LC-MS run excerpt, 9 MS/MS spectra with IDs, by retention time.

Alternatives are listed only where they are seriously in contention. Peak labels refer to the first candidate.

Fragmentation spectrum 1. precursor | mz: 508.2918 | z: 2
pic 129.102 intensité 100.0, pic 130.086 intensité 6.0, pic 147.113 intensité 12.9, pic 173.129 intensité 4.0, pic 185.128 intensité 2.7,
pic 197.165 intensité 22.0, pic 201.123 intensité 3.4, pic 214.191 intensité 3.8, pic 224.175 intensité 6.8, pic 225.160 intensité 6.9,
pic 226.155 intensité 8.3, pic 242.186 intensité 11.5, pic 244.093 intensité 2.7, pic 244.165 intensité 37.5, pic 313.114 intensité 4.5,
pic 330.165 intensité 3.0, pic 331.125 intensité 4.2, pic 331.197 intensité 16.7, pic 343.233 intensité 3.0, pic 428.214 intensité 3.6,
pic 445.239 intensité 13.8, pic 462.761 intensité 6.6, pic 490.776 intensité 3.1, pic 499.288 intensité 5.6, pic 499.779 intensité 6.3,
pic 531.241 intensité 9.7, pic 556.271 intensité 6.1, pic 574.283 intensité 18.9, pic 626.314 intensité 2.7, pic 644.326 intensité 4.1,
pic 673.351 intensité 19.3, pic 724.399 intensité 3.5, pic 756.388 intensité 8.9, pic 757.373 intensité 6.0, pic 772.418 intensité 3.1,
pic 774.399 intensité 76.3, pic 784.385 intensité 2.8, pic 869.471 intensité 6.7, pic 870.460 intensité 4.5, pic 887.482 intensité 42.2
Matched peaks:
* 129.10 = y1-H2O
* 130.09 = y1-NH3
* 147.11 = y1
* 173.13 = TV-CO internal
* 201.12 = TV internal
* 214.19 = a2
* 224.18 = b2-H2O
* 225.16 = b2-NH3
* 226.16 = y2-H2O
* 242.19 = b2
* 244.09 = EN internal
* 244.17 = y2
* 313.11 = ENS-H2O internal
* 330.17 = TVE internal
* 331.13 = ENS internal
* 331.20 = y3
* 343.23 = b3
* 428.21 = y4-NH3
* 445.24 = y4
* 499.29 = precursor-H2O++
* 499.78 = precursor-NH3++
* 556.27 = y5-H2O
* 574.28 = y5
* 673.35 = y6
* 756.39 = y7-H2O
* 757.37 = y7-NH3
* 772.42 = b7
* 774.40 = y7
* 869.47 = b8
* 870.46 = y8-NH3
* 887.48 = y8
Proposed sequence: KLTVENSPK (secure, 99%)
Source protein: Density-regulated protein (DENR, O43583) | Species: Homo sapiens

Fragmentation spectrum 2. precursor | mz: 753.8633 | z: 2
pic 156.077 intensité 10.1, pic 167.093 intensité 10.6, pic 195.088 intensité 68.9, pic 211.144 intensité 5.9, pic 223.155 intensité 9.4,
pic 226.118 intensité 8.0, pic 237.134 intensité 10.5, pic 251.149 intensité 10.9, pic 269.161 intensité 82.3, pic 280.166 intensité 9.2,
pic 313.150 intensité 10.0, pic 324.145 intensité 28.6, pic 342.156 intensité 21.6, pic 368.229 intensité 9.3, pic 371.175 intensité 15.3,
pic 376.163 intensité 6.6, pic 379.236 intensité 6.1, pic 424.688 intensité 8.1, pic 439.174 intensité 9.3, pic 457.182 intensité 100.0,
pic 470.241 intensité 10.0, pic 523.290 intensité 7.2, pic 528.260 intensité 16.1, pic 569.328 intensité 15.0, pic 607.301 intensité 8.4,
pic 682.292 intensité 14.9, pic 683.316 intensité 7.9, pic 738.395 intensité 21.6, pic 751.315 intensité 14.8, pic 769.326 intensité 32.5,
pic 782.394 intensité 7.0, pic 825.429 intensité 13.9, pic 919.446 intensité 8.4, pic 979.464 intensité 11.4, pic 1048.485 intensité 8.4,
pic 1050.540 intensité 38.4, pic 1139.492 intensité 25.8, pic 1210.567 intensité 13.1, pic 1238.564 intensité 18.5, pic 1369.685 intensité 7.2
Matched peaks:
* 167.09 = a2
* 195.09 = b2
* 211.14 = PL internal
* 226.12 = PQ internal
* 237.13 = VH internal
* 251.15 = y2-H2O
* 269.16 = y2
* 313.15 = PQS internal
* 324.15 = b3-H2O
* 342.16 = b3
* 368.23 = y3
* 371.18 = PLC(+57.02) internal
* 376.16 = b7-H2O++
* 424.69 = b8-H2O++
* 439.17 = b4-H2O
* 457.18 = b4
* 470.24 = PLC(+57.02)V internal
* 523.29 = PQSPL internal
* 528.26 = y4
* 607.30 = PLC(+57.02)VH internal
* 682.29 = b6
* 683.32 = PQSPLC(+57.02) internal
* 738.40 = y6
* 751.32 = b7-H2O
* 769.33 = b7
* 825.43 = y7
* 979.46 = b9
* 1050.54 = y9
* 1139.49 = b10
* 1210.57 = a11
* 1238.56 = b11
Proposed sequence: HGFDPQSPLC(+57.02)VHI (secure, 99%)
Source protein: Protein CREG1 (CREG1, O75629) | Species: Homo sapiens

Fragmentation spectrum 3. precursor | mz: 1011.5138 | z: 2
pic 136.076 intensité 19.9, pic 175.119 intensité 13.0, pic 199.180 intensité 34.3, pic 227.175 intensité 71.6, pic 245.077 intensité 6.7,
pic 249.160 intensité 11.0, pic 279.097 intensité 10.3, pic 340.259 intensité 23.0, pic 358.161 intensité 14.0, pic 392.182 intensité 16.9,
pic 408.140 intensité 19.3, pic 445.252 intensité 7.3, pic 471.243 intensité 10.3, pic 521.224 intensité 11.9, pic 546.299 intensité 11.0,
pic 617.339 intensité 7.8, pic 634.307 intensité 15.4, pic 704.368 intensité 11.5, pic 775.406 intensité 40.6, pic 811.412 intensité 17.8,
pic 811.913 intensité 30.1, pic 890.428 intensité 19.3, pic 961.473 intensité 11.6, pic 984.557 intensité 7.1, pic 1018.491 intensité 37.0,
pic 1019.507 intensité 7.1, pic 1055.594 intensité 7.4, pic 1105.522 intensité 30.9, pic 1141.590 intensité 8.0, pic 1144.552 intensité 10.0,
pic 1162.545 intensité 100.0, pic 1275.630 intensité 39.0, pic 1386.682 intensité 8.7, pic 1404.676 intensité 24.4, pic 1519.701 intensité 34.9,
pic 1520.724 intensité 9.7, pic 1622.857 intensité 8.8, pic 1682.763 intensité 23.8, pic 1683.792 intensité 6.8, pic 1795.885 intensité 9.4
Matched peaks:
* 136.08 = Y immonium
* 175.12 = y1
* 199.18 = a2
* 227.18 = b2
* 245.08 = DE internal
* 279.10 = YD internal
* 340.26 = b3
* 358.16 = DEL internal
* 392.18 = LYD internal
* 408.14 = YDE internal
* 445.25 = y4
* 521.22 = LYDE internal
* 546.30 = y5
* 617.34 = y6
* 704.37 = y7
* 775.41 = y8
* 890.43 = y9
* 961.47 = y10
* 1018.49 = y11
* 1105.52 = y12
* 1162.55 = y13
* 1275.63 = y14
* 1404.68 = y15
* 1519.70 = y16
* 1682.76 = y17
Proposed sequence: ILLYDELGSGADASATQAAR (secure, 99%)
Source protein: Sortilin-related receptor (SORL1, Q92673) | Species: Homo sapiens

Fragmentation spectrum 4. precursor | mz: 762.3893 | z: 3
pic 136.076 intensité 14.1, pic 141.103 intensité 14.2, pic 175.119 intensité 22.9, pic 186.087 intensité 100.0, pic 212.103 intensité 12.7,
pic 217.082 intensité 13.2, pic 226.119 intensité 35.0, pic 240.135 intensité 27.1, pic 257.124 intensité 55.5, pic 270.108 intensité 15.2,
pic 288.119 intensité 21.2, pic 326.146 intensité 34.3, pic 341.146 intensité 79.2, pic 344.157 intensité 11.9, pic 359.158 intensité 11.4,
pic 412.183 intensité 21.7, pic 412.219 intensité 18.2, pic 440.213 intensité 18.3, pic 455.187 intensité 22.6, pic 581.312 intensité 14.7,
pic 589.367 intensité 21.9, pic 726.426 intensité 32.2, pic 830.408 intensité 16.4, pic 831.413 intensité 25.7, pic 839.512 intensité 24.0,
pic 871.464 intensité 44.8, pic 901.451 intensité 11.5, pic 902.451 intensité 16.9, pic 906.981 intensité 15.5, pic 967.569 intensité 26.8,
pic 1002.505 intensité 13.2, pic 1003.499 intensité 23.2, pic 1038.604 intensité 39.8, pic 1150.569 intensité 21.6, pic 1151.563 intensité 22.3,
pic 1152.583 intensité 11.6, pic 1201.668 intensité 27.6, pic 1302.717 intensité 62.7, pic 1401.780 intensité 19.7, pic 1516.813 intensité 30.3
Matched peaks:
* 136.08 = Y immonium
* 175.12 = y1
* 186.09 = b2
* 217.08 = SE internal
* 226.12 = PQ internal
* 257.12 = b3
* 270.11 = ASE-H2O internal
* 288.12 = ASE internal
* 326.15 = b4-H2O
* 341.15 = PQD internal
* 344.16 = b4
* 359.16 = AASE internal
* 412.18 = APQD internal
* 440.21 = PQDV internal
* 455.19 = b5-H2O
* 589.37 = y5
* 726.43 = y6
* 839.51 = y7
* 871.46 = y15++
* 906.98 = y16++
* 967.57 = y8
* 1038.60 = y9
* 1201.67 = y10
* 1302.72 = y11
* 1401.78 = y12
* 1516.81 = y13
Proposed sequence: (+43.01)-AAASEAPQDVTYAQLHSLTLR (secure, 99%)

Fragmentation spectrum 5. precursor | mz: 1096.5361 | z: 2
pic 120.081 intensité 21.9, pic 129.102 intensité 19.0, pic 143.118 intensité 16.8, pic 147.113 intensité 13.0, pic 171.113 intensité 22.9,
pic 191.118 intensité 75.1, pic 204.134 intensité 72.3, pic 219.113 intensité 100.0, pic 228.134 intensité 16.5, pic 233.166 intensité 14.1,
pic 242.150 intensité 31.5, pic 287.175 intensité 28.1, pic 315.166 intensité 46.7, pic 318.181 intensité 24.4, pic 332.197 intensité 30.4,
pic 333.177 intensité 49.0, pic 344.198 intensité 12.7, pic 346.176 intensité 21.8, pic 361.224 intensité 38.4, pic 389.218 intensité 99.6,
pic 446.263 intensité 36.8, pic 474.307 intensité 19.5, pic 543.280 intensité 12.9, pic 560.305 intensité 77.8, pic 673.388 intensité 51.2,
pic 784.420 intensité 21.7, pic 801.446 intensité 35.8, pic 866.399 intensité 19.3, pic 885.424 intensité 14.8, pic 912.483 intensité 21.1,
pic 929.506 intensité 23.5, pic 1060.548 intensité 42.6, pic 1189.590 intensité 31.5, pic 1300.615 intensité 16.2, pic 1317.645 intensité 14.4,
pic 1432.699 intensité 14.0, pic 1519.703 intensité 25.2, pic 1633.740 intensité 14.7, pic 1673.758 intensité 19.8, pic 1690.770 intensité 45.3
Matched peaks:
* 120.08 = F immonium
* 129.10 = y1-H2O
* 143.12 = IG-CO internal
* 147.11 = y1
* 171.11 = IG internal
* 191.12 = a2
* 204.13 = y2
* 219.11 = b2
* 228.13 = LN internal
* 242.15 = QL internal
* 315.17 = y3-H2O
* 318.18 = FIG internal
* 332.20 = b3
* 333.18 = y3
* 361.22 = a4
* 389.22 = b4
* 446.26 = y4
* 543.28 = y5-NH3
* 560.31 = y5
* 673.39 = y6
* 784.42 = y7-NH3
* 801.45 = y7
* 912.48 = y8-NH3
* 929.51 = y8
* 1060.55 = y9
* 1189.59 = y10
* 1300.62 = y11-NH3
* 1317.65 = y11
* 1633.74 = y14
* 1673.76 = y15-NH3
* 1690.77 = y15
Proposed sequence: AFIGIGNSDQEMQQLNLEGK (secure, 99%)
Source protein: Recombining binding protein suppressor of hairless (RBPJ, Q06330) | Species: Homo sapiens

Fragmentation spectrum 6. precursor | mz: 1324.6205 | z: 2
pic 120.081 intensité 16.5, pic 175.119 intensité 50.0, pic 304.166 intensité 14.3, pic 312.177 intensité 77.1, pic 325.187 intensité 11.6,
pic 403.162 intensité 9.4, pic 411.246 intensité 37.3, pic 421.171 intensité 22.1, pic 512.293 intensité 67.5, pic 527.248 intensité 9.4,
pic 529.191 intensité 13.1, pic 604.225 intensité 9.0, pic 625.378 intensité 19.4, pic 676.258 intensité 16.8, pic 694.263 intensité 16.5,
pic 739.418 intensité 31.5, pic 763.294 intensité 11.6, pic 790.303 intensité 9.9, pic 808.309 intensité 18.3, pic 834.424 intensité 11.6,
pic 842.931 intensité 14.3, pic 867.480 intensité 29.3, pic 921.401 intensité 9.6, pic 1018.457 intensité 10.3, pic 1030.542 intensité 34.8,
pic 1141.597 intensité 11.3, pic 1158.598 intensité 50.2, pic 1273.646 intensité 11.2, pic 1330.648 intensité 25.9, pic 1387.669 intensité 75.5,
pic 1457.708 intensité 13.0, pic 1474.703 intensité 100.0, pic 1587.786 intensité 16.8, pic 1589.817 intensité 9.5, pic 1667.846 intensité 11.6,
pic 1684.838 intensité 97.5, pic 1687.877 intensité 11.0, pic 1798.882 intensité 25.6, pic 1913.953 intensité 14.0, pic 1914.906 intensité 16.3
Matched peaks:
* 120.08 = F immonium
* 175.12 = y1
* 304.17 = b2
* 312.18 = y2
* 325.19 = NPL internal
* 411.25 = y3
* 421.17 = FGTD internal
* 512.29 = y4
* 527.25 = PLSGGD internal
* 625.38 = y5
* 739.42 = y6
* 842.93 = y15++
* 867.48 = y7
* 1030.54 = y8
* 1158.60 = y9
* 1330.65 = y11
* 1387.67 = y12
* 1474.70 = y13
* 1587.79 = y14
* 1684.84 = y15
* 1798.88 = y16
Proposed sequence: (+43.01)-LFGTDGTDNPLSGGDQYQNITVHR (secure, 99%)
Source protein: X-ray repair cross-complementing protein 5 (XRCC5, P13010) | Species: Homo sapiens

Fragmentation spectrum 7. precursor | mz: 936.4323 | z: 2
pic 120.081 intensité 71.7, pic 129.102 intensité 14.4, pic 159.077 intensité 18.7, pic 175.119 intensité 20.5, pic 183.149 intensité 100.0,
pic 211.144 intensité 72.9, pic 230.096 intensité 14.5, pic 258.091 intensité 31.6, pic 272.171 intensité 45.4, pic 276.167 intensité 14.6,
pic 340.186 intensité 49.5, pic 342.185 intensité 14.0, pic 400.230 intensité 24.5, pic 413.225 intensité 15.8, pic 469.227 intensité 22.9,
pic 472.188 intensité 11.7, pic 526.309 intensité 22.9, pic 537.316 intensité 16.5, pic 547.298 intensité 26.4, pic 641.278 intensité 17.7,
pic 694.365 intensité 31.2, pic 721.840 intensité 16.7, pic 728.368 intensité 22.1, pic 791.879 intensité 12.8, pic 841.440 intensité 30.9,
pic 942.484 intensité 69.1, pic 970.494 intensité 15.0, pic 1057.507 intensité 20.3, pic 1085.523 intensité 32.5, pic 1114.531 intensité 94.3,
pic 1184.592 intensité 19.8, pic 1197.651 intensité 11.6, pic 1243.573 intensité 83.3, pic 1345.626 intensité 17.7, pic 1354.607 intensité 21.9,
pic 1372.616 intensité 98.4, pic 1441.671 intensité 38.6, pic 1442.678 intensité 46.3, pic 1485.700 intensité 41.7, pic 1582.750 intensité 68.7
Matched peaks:
* 120.08 = F immonium
* 159.08 = b2
* 175.12 = y1
* 183.15 = PL-CO internal
* 211.14 = PL internal
* 272.17 = y2
* 340.19 = PLE internal
* 342.19 = MPL internal
* 400.23 = y3
* 469.23 = PLEE internal
* 547.30 = y4
* 641.28 = PLEEGD internal
* 694.37 = y5
* 791.88 = y13++
* 841.44 = y6
* 942.48 = y7
* 1057.51 = y8
* 1114.53 = y9
* 1243.57 = y10
* 1354.61 = y11-H2O
* 1372.62 = y11
* 1485.70 = y12
* 1582.75 = y13
Proposed sequence: SAMPLEEGDTFFFQPR (secure, 99%)
Source protein: Splicing factor 3B subunit 3 (SF3B3, Q15393) | Species: Homo sapiens

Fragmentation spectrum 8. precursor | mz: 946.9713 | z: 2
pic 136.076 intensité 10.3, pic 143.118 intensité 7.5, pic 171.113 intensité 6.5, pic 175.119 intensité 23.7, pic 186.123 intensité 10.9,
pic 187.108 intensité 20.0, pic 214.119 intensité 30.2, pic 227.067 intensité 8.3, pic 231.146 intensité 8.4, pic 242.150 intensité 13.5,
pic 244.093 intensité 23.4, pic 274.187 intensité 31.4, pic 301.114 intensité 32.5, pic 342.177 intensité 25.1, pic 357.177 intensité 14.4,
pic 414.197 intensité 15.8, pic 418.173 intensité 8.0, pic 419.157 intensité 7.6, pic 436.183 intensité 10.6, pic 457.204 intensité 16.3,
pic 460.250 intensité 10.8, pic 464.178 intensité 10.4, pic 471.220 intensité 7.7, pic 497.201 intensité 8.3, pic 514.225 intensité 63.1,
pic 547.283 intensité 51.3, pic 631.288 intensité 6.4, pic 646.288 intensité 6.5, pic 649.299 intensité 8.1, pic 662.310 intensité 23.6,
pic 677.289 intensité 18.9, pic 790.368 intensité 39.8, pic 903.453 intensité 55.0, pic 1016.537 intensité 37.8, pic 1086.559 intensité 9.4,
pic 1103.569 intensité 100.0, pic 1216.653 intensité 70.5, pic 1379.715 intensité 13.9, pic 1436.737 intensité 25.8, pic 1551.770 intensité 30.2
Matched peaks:
* 136.08 = Y immonium
* 175.12 = y1
* 186.12 = a2
* 214.12 = b2
* 242.15 = IQ internal
* 244.09 = QD internal
* 274.19 = y2
* 301.11 = QDG internal
* 342.18 = b3
* 357.18 = IQD internal
* 414.20 = IQDG internal
* 457.20 = b4
* 460.25 = y4
* 464.18 = QDGY internal
* 497.20 = b5-NH3
* 514.23 = b5
* 547.28 = y5
* 662.31 = y6
* 677.29 = b6
* 790.37 = b7
* 903.45 = y8
* 1016.54 = y9
* 1103.57 = b10
* 1216.65 = y11
* 1379.72 = y12
* 1436.74 = y13
* 1551.77 = y14
Proposed sequence: (+43.01)-GIQDGYLSLLQDSGEVR (secure, 99%)
Source protein: Eukaryotic translation initiation factor 5A-1 (EIF5A, P63241) | Species: Homo sapiens

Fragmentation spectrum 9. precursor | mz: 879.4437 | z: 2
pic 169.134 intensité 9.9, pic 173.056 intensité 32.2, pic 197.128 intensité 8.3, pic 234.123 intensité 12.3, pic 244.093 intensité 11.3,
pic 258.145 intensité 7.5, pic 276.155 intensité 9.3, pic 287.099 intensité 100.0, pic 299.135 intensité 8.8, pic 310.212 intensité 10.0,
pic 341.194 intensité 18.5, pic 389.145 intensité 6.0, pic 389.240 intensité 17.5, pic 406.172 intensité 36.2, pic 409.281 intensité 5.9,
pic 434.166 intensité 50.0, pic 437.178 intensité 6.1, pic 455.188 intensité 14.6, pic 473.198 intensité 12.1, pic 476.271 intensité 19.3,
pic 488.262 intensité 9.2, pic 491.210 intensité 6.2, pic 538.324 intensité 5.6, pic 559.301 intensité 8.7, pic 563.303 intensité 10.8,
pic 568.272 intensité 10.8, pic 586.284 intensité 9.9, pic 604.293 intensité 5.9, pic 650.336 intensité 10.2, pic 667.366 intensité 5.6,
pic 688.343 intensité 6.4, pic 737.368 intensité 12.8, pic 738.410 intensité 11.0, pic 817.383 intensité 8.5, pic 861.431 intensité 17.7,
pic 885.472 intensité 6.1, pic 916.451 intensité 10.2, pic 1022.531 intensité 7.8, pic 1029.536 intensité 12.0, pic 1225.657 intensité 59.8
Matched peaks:
* 169.13 = VP-CO internal
* 173.06 = b1
* 197.13 = VP internal
* 287.10 = b2
* 310.21 = PVL internal
* 341.19 = y3
* 406.17 = a3
* 409.28 = VPVL internal
* 434.17 = b3
* 488.26 = y4
* 538.32 = PVLVE internal
* 559.30 = y5
* 667.37 = PVLVEE internal
* 688.34 = y6
* 817.38 = y7
* 916.45 = y8
* 1029.54 = y9
* 1225.66 = y11
Proposed sequence: (+43.01)-ENFVPVLVEEAFHGK (secure, 99%)
Source protein: Protein flightless-1 homolog (FLII, Q13045) | Species: Homo sapiens

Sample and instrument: Species sampled: Homo sapiens. Recorded for this sample: clinical group: histologically normal; time: adult; material: monocytes; extract: basic reversed-phase peptide fractionation; method: basic reversed-phase fractionation, LTQ Orbitrap Elite; fraction: 15. Ion dissociation was performed by HCD.